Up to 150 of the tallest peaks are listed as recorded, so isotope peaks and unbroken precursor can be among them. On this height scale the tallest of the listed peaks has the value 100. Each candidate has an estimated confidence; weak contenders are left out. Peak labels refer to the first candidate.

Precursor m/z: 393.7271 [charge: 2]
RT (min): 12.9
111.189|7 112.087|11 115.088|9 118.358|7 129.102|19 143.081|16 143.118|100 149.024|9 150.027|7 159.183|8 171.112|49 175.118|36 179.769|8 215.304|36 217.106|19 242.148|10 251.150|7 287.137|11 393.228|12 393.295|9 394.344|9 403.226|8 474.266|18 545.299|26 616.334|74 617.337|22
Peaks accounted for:
mz,ion
175.118,y1 +R
403.226,y3 +VE
474.266,y4 +A
545.299,y5 +A
616.334,y6 +A
171.112,b2 +AV
242.148,b3 +A
287.137,y2-NH3
143.118,a2
143.081,int(AA)
112.087,R-NH3 immonium
617.337,y6 isotope
Assignment: AVAAAVER
Confidence in the match: very high
PTMs: none | Elemental formula: C33H59N11O11 | Theoretical neutral mass: 785.4396 Da | Explained intensity: 70% | Protein's organism: Mycobacterium tuberculosis | Precursor neutral mass: 785.440 Da

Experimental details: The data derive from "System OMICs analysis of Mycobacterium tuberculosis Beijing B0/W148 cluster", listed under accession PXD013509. The sample analysed here came from Mycobacterium tuberculosis. Conditions of this sample: material: cells; medium: Middlebrook 7H9 with OADC; extract: whole-cell lysate, in-gel trypsin digest. Proteins were cut into peptides with trypsin. The peptides were measured on Q Exactive.